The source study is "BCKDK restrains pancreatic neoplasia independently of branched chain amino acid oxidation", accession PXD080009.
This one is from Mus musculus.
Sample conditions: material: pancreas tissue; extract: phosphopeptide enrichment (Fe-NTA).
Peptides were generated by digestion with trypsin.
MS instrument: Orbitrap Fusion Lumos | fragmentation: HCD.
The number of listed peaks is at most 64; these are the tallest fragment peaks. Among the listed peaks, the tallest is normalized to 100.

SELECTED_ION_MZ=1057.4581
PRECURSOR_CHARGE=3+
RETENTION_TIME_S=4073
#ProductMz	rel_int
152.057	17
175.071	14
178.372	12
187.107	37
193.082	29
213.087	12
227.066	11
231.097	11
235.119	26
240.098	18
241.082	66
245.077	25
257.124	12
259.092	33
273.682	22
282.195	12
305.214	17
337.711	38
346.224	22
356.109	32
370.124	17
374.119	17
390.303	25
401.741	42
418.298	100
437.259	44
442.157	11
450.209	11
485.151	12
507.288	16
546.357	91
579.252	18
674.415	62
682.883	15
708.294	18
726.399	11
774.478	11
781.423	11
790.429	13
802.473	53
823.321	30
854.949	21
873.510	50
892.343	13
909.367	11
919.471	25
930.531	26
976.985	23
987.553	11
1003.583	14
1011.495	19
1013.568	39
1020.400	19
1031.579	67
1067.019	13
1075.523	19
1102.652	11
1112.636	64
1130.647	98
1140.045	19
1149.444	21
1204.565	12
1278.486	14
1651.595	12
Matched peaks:
193.082	y2+ +SS
418.298	b1+ +[TMTpro]-I
546.357	b2+ +Q
674.415	b3+ +Q
802.473	b4+ +Q
873.510	b5+ +A
930.531	b6+ +G
1031.579	b7+ +T
1130.647	b8+ +V
682.883	b10++ +PH
726.399	b11++ +S
790.429	b12++ +Q
854.949	b13++ +E
919.471	b14++ +E
976.985	b15++ +D
175.071	y2-H2O+
1013.568	b7-H2O+
1112.636	b8-H2O+
781.423	b12-H2O++
1011.495	b16-H3PO4++
1075.523	b17-H3PO4++
1140.045	b18-H3PO4++
1204.565	b19-H3PO4++
390.303	a1+
774.478	a4+
1003.583	a7+
1102.652	a8+
187.107	int VS
227.066	int ED-H2O
231.097	int EE-CO
235.119	int PH
241.082	int EE-H2O
245.077	int ED
257.124	int QQ
259.092	int EE
356.109	int EED-H2O
374.119	int EED
450.209	int PHSQ
579.252	int PHSQE
708.294	int PHSQEE
305.214	whole tag
ID: [TMTpro]-IQQQAGTVPHSQEEDS[Phospho]QEEEEDVSS (99%)
Modifications: a TMTpro tag on the N-terminus and phosphorylation on S16
Elemental formula: C119[13C]7H198N33[15N]2O58P
Theoretical neutral mass: 3169.3533 Da
Error: -0.3 ppm
Share of listed intensity explained: 74%
Protein match: Transmembrane protein 51 (Tmem51, Q99LG1)
Location: 99-123
Organism: Mus musculus
Precursor neutral mass: 3169.352 Da
Specificity: one end was not made by the enzyme
Residues whose order the peaks leave open: P9-H10, S16-V23